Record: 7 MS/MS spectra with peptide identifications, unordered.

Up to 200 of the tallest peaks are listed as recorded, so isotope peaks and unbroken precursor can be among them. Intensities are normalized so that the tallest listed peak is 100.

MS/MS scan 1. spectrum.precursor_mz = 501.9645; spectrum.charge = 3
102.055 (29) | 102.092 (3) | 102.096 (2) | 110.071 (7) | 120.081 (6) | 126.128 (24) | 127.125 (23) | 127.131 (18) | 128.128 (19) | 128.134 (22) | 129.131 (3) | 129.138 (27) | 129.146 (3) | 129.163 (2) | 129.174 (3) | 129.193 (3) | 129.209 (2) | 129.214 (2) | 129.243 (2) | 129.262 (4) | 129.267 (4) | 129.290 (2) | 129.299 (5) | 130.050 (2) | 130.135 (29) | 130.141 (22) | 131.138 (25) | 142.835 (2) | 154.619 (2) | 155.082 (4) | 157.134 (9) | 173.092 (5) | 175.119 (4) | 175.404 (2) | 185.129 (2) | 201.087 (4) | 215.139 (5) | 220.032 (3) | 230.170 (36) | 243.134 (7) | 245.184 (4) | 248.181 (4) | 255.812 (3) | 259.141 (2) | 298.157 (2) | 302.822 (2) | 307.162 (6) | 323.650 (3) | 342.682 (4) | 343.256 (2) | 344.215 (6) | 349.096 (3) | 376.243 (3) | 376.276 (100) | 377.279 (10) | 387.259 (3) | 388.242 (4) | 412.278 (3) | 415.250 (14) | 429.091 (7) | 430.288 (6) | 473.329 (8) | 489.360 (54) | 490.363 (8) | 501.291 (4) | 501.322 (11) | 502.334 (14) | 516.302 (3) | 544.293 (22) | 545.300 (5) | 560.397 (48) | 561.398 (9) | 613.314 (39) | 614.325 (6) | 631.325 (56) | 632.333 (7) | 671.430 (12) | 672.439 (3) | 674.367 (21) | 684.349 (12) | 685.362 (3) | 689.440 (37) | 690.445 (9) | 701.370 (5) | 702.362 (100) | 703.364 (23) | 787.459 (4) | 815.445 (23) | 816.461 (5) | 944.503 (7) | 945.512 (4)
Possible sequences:
#1 (tmt)-NAESAIEALK(tmt) (prob. 99%)
Identified fragments: 102.055 -> imm. E, 126.128 -> reporter ion, 127.125 -> reporter ion, 127.131 -> reporter ion, 128.128 -> reporter ion, 128.134 -> reporter ion, 129.131 -> reporter ion, 129.138 -> reporter ion, 130.135 -> reporter ion, 130.141 -> reporter ion, 131.138 -> reporter ion, 157.134 -> int(AI-CO), 173.092 -> int(AE-CO), 185.129 -> int(AI), 201.087 -> int(AE), 215.139 -> int(IE-CO), 230.170 -> tag ion, 243.134 -> int(IE), 245.184 -> y_2^2, 344.215 -> b_1, 376.276 -> y_1, 377.279 -> y_1 iso1, 387.259 -> a_2, 415.250 -> b_2, 489.360 -> y_2, 490.363 -> y_2 iso1, 516.302 -> a_3, 544.293 -> b_3, 545.300 -> b_3 iso1, 560.397 -> y_3, 561.398 -> y_3 iso1, 613.314 -> b_4-H2O, 631.325 -> b_4, 632.333 -> b_4 iso1, 671.430 -> y_4-H2O, 672.439 -> y_4-H2O iso1, 674.367 -> a_5, 684.349 -> b_5-H2O, 689.440 -> y_4, 690.445 -> y_4 iso1, 702.362 -> b_5, 703.364 -> b_5 iso1, 815.445 -> b_6

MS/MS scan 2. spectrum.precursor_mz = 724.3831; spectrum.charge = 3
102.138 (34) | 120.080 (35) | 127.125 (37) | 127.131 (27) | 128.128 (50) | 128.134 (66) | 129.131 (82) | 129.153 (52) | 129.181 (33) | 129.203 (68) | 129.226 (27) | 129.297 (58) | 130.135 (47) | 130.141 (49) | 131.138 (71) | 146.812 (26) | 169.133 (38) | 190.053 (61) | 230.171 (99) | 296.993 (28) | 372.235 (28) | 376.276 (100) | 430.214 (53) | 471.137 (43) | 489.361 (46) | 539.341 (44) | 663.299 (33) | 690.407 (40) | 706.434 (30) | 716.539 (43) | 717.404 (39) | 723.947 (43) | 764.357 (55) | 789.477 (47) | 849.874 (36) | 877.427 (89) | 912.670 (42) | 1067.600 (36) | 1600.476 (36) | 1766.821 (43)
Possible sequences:
#1 (tmt)-C(cam)SDATLLSSLLEEM(ox)K(tmt) (prob. 90%)
Identified fragments: 127.125 -> reporter ion, 127.131 -> reporter ion, 128.128 -> reporter ion, 128.134 -> reporter ion, 129.131 -> reporter ion, 130.135 -> reporter ion, 130.141 -> reporter ion, 131.138 -> reporter ion, 230.171 -> tag ion, 376.276 -> y_1, 663.299 -> b_4, 764.357 -> b_5, 877.427 -> b_6

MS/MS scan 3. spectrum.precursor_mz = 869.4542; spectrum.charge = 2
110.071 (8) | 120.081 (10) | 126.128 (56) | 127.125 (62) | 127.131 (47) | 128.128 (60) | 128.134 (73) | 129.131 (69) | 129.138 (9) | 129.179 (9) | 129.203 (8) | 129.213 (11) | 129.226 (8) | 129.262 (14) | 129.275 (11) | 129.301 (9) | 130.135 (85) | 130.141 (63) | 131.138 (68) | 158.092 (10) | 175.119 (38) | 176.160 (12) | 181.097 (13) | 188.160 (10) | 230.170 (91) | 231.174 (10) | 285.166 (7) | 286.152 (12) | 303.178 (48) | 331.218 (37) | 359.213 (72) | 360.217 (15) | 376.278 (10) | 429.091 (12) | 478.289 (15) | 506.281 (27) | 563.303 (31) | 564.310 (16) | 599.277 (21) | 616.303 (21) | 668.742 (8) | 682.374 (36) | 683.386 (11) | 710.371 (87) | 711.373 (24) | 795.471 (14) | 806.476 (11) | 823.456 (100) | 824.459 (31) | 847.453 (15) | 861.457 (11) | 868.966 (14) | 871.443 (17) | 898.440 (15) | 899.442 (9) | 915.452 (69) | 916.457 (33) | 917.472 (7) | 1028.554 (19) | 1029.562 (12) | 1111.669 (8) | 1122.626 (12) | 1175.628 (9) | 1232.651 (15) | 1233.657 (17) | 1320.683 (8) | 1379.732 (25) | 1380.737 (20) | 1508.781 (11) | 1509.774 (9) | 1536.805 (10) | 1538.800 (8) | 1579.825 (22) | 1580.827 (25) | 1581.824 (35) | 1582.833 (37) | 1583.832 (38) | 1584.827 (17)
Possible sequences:
#1 (tmt)-EFGFLPTTPSEQR (prob. 99%)
Identified fragments: 120.081 -> imm. F, 126.128 -> reporter ion, 127.125 -> reporter ion, 127.131 -> reporter ion, 128.128 -> reporter ion, 128.134 -> reporter ion, 129.131 -> reporter ion, 129.138 -> reporter ion, 130.135 -> reporter ion, 130.141 -> reporter ion, 131.138 -> reporter ion, 158.092 -> y_1-NH3, 175.119 -> y_1, 230.170 -> tag ion, 231.174 -> tag ion iso1, 285.166 -> y_2-H2O, 286.152 -> y_2-NH3, 303.178 -> y_2, 331.218 -> a_1, 359.213 -> b_1, 360.217 -> b_1 iso1, 478.289 -> a_2, 506.281 -> b_2, 563.303 -> b_3, 564.310 -> b_3 iso1, 599.277 -> y_5-NH3, 616.303 -> y_5, 682.374 -> a_4, 710.371 -> b_4, 711.373 -> b_4 iso1, 823.456 -> b_5, 824.459 -> b_5 iso1, 915.452 -> y_8, 916.457 -> y_8 iso1

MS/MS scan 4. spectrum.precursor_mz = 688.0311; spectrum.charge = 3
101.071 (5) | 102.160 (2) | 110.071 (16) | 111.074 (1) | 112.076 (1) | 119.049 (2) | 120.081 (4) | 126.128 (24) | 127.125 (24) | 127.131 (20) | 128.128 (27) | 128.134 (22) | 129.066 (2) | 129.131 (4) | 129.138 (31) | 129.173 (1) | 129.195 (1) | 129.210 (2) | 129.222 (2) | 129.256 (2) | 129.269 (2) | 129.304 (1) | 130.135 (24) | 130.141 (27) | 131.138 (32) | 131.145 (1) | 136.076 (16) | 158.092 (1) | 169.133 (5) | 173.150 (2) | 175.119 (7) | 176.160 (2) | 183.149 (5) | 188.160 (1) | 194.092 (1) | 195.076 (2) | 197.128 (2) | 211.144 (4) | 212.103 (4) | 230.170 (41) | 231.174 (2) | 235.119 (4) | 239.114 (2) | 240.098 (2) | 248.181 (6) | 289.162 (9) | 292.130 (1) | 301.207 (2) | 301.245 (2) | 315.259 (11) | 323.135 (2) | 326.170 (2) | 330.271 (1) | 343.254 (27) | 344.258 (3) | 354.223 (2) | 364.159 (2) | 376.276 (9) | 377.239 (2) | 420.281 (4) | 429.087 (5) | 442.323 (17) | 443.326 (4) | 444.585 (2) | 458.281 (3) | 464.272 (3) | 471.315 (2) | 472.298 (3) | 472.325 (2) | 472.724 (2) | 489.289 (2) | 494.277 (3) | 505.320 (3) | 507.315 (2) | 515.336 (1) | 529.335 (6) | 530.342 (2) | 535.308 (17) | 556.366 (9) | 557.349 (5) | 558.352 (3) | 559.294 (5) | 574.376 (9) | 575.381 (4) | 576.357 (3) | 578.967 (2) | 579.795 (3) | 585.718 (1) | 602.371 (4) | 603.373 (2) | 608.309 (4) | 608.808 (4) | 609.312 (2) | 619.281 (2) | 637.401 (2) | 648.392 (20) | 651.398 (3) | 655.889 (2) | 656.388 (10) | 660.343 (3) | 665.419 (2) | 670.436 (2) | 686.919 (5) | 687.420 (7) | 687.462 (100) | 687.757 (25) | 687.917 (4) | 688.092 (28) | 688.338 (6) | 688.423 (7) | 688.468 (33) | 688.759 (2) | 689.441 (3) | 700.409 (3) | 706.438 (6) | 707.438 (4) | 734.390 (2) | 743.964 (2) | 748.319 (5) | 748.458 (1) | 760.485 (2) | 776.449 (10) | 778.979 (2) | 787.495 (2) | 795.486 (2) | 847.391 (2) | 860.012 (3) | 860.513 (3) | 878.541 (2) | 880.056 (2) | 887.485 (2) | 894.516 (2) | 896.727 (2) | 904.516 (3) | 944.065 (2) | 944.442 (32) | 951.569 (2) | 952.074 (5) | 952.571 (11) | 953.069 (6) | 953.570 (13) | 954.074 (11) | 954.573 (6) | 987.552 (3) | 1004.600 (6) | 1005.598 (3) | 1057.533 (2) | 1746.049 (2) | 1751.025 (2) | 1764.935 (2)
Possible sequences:
#1 (tmt)-FSALQQTLPVENTDNR (prob. 99%)
Identified fragments: 101.071 -> imm. Q, 120.081 -> imm. F, 126.128 -> reporter ion, 127.125 -> reporter ion, 127.131 -> reporter ion, 128.128 -> reporter ion, 128.134 -> reporter ion, 129.131 -> reporter ion, 129.138 -> reporter ion, 130.135 -> reporter ion, 130.141 -> reporter ion, 131.138 -> reporter ion, 131.145 -> reporter ion, 158.092 -> y_1-NH3, 175.119 -> y_1, 230.170 -> tag ion, 231.174 -> tag ion iso1, 289.162 -> y_2, 326.170 -> int(PVE), 377.239 -> b_1, 464.272 -> b_2, 472.724 -> y_8^2, 507.315 -> a_3, 535.308 -> b_3, 579.795 -> y_10^2, 619.281 -> y_5, 648.392 -> b_4, 748.319 -> y_6, 748.458 -> a_5, 776.449 -> b_5, 847.391 -> y_7, 887.485 -> b_6-NH3, 904.516 -> b_6, 944.442 -> y_8, 987.552 -> b_7-H2O, 1057.533 -> y_9

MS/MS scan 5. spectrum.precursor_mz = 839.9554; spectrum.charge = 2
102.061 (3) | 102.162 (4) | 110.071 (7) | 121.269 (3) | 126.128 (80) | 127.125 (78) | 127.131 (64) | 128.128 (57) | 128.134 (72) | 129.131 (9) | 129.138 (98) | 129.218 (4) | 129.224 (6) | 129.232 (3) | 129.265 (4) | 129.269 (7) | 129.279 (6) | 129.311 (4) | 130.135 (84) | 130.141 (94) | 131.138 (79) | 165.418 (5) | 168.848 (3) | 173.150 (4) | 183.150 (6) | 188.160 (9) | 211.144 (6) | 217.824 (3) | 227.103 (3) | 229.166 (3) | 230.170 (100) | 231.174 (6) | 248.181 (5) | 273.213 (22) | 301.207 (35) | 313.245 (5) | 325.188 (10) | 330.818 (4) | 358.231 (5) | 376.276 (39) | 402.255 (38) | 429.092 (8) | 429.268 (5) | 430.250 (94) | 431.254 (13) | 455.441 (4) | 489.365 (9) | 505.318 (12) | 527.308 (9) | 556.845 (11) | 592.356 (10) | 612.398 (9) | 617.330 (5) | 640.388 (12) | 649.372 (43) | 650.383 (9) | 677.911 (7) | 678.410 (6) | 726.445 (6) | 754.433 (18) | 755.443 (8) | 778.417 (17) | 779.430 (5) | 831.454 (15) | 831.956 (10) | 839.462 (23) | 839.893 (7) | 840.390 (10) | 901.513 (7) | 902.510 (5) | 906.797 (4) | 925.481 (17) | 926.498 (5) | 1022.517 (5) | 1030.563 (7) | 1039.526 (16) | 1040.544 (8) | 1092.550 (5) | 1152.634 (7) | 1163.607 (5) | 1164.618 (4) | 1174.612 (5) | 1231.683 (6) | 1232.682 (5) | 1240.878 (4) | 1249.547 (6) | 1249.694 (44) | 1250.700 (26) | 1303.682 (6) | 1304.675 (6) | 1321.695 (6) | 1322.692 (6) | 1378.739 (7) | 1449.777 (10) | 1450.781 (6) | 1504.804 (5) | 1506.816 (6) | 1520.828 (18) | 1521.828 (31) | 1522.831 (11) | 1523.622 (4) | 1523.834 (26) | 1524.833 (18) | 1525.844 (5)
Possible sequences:
#1 (tmt)-AEPLNFEGSEK(tmt) (prob. 99%)
Identified fragments: 126.128 -> reporter ion, 127.125 -> reporter ion, 127.131 -> reporter ion, 128.128 -> reporter ion, 128.134 -> reporter ion, 129.131 -> reporter ion, 129.138 -> reporter ion, 130.135 -> reporter ion, 130.141 -> reporter ion, 131.138 -> reporter ion, 183.150 -> int(PL-CO), 211.144 -> int(PL), 227.103 -> int(EP), 230.170 -> tag ion, 231.174 -> tag ion iso1, 273.213 -> a_1, 301.207 -> b_1, 325.188 -> int(PLN), 376.276 -> y_1, 402.255 -> a_2, 430.250 -> b_2, 431.254 -> b_2 iso1, 505.318 -> y_2, 527.308 -> b_3, 592.356 -> y_3, 640.388 -> b_4, 649.372 -> y_4, 754.433 -> b_5, 755.443 -> b_5 iso1, 778.417 -> y_5, 925.481 -> y_6, 1039.526 -> y_7

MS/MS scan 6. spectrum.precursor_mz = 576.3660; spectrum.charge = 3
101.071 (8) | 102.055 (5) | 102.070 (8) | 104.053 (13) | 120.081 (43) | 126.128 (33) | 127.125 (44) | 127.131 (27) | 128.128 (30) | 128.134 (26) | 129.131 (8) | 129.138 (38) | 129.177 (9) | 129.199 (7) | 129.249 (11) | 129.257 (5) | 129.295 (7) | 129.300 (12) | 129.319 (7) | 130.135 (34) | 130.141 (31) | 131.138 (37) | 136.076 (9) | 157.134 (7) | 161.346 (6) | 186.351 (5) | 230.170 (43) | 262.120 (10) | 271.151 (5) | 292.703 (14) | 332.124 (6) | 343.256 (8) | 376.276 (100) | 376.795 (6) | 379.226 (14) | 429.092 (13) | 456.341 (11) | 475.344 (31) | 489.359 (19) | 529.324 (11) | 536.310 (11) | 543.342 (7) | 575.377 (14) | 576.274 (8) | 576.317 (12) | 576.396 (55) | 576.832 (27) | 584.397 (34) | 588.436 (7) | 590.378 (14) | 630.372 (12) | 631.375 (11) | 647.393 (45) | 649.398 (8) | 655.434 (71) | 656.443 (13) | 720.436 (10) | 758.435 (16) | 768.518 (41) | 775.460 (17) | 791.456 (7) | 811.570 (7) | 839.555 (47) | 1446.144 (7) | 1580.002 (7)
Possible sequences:
#1 (tmt)-LIQALALQGDVK(tmt) (prob. 99%)
Identified fragments: 101.071 -> imm. Q, 126.128 -> reporter ion, 127.125 -> reporter ion, 127.131 -> reporter ion, 128.128 -> reporter ion, 128.134 -> reporter ion, 129.131 -> reporter ion, 129.138 -> reporter ion, 130.135 -> reporter ion, 130.141 -> reporter ion, 131.138 -> reporter ion, 230.170 -> tag ion, 343.256 -> b_1, 376.276 -> y_1, 379.226 -> y_5-H2O^2, 456.341 -> b_2, 475.344 -> y_2, 584.397 -> b_3, 630.372 -> y_4-NH3, 647.393 -> y_4, 655.434 -> b_4, 656.443 -> b_4 iso1, 768.518 -> b_5, 839.555 -> b_6

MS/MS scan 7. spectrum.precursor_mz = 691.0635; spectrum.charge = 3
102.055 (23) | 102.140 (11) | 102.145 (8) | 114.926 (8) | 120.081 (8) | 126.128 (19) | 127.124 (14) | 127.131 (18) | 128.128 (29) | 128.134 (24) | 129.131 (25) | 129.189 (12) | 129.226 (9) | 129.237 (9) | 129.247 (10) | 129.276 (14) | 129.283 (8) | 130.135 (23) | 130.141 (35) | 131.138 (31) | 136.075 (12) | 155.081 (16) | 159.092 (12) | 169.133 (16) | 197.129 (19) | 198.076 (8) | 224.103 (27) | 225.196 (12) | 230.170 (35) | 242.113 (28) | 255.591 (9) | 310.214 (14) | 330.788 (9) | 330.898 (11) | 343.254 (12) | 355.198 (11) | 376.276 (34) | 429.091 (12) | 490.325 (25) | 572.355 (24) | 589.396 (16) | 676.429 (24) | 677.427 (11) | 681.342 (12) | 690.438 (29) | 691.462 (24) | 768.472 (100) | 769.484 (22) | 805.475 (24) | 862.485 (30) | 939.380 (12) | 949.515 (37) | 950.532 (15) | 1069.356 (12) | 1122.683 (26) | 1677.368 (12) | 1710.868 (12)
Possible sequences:
#1 (tmt)-LFVSEGSPGSLPVLAAAAR (prob. 99%)
Identified fragments: 102.055 -> imm. E, 120.081 -> imm. F, 126.128 -> reporter ion, 127.124 -> reporter ion, 127.131 -> reporter ion, 128.128 -> reporter ion, 128.134 -> reporter ion, 129.131 -> reporter ion, 130.135 -> reporter ion, 130.141 -> reporter ion, 131.138 -> reporter ion, 155.081 -> int(PG), 169.133 -> int(PV-CO), 197.129 -> int(PV), 224.103 -> int(GSP-H2O), 230.170 -> tag ion, 242.113 -> int(GSP), 310.214 -> int(LPV), 343.254 -> b_1, 355.198 -> int(PGSL), 490.325 -> b_2, 572.355 -> y_6, 589.396 -> b_3, 676.429 -> b_4, 677.427 -> b_4 iso1, 768.472 -> y_8, 805.475 -> b_5, 862.485 -> b_6, 949.515 -> b_7, 1122.683 -> y_12

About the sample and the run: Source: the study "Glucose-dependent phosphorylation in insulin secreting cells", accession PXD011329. Source species: Rattus norvegicus. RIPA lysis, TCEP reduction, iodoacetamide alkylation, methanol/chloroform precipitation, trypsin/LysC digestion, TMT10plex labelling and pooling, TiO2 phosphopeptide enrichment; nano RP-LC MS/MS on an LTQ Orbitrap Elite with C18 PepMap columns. The digest was prepared with trypsin. Instrument for these spectra: LTQ Orbitrap Elite.